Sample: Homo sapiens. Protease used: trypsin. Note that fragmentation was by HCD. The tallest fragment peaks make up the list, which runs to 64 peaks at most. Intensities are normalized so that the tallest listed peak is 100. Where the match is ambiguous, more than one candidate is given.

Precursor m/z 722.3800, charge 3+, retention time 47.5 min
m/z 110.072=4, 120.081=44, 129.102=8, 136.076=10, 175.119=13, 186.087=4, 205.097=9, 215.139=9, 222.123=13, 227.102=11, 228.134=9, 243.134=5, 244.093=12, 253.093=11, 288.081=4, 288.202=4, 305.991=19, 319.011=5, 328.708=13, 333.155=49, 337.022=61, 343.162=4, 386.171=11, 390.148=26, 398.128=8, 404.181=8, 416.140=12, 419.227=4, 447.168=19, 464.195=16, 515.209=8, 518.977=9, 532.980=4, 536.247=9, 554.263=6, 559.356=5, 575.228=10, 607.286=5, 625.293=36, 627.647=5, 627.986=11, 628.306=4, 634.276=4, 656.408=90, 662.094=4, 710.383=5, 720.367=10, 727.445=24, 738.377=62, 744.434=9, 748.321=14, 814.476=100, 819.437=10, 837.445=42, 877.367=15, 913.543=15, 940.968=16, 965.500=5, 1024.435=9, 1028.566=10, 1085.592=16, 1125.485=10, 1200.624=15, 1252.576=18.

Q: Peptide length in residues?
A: Length: 21 residues.

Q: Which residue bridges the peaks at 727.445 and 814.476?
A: That is a gap of 87.031, so it matches serine (S) (residue mass 87.032).

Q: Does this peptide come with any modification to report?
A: Yes, record deamidation on N10.

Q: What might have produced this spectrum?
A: {"DHTSLALVQN(+0.98)GDVSAPSAILR": "99%"}

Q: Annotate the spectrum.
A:
ion	m/z
imm H	110.072
y1	175.119
internal VQ	228.134
internal QN(+0.98)	244.093
b2	253.093
internal N(+0.98)GD	288.081
y2	288.202
y6^2	328.708
internal VQN(+0.98)	343.162
internal QN(+0.98)GD	416.140
b8^2	419.227
b5-H2O	536.247
y5	559.356
b6-H2O	607.286
b6	625.293
y6	656.408
a7	710.383
b7-H2O	720.367
y7	727.445
b7	738.377
y8	814.476
b8-H2O	819.437
b8	837.445
y9	913.543
b9	965.500
y10	1028.566
y11	1085.592
y12	1200.624
b12	1252.576

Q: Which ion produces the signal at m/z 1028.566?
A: You are looking at y10 at m/z 1028.566, which corresponds to the last 10 residues (DVSAPSAILR), charge 1+.

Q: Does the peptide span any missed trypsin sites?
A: No, none.

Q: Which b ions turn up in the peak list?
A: b2, b6, b7, b8, b9 and b12.

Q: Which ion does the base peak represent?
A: What appears at m/z 814.476 is y8, namely the last 8 residues (SAPSAILR), charge 1+.